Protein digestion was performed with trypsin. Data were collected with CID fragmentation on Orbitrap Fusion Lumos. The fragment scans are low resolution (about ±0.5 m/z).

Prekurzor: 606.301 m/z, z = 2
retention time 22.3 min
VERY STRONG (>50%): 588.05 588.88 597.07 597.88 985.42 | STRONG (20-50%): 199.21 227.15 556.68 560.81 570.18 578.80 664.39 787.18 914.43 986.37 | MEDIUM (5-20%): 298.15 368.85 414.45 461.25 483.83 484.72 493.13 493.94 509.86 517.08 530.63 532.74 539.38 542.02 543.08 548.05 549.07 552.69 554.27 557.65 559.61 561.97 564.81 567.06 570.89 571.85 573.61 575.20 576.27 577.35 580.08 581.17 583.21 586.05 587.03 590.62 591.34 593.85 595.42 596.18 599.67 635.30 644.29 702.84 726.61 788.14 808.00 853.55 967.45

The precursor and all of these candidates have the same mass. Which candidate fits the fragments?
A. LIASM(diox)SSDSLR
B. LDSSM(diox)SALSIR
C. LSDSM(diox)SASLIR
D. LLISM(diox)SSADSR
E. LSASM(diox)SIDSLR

LIASM(diox)SSDSLR, listed as A. Matching the b and y ions to the spectrum gives 10 for A, 1 for B, 1 for C, 4 for D and 1 for E.

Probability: 90%
Fragment ions:
y9: 985.42
p-H2O++: 597.07
y9 isotope: 986.37
y8: 914.43
a2: 199.21
b2: 227.15
y6: 664.39
b6: 635.30
y9-H2O: 967.45
b3: 298.15